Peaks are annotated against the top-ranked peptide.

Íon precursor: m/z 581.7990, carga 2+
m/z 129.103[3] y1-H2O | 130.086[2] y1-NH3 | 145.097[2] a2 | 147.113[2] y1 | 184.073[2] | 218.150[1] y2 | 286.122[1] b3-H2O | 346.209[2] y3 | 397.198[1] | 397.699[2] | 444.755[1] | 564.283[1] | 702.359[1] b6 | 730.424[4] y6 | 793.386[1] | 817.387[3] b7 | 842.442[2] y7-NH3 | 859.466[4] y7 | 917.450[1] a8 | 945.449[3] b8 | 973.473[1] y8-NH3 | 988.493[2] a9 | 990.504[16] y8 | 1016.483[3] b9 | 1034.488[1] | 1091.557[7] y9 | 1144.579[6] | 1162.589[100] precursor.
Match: ATMELRDQAK (0.99)
Elemental formula: C47H83N15O17S
Monoisotopic mass: 1161.5812 Da
Matched intensity: 91%
Cleavages seen: 8 of 9
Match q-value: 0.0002
From protein: Acyl-CoA dehydrogenase family member 11 (ACAD11, Q709F0)
Protein positions: 765-774
Protein's organism: Homo sapiens
Residues whose order the peaks leave open: L5-R6

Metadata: Organism of origin: Homo sapiens. A protease was not used on the sample before the peptides were measured. Instrument | Orbitrap Ascend.